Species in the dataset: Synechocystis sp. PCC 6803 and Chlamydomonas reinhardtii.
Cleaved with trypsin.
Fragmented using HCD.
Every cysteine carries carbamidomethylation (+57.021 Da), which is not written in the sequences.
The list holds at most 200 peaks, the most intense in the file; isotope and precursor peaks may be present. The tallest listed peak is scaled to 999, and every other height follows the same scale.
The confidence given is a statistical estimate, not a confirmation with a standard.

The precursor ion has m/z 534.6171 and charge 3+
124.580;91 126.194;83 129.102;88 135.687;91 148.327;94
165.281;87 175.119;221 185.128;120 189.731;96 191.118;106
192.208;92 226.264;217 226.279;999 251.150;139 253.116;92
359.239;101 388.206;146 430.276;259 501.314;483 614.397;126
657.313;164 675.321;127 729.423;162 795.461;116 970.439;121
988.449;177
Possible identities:
#1 LHHADTPTDLAALAR	very high
Mods: none
Formula: C69H112N22O22
Calculated mass: 1600.8322 Da
Explained intensity: 51%
Species: Chlamydomonas reinhardtii
Order not fixed by the main ion series: L1-H2, A4-T6, P7-T8, L13-A14
Annotated peaks:
175.119  y1
185.128  internal-LA
251.150  b2
359.239  y3
388.206  b3
430.276  y4
501.314  y5
614.397  y6
657.313  b6-H2O
675.321  b6
729.423  y7
970.439  b9-H2O
988.449  b9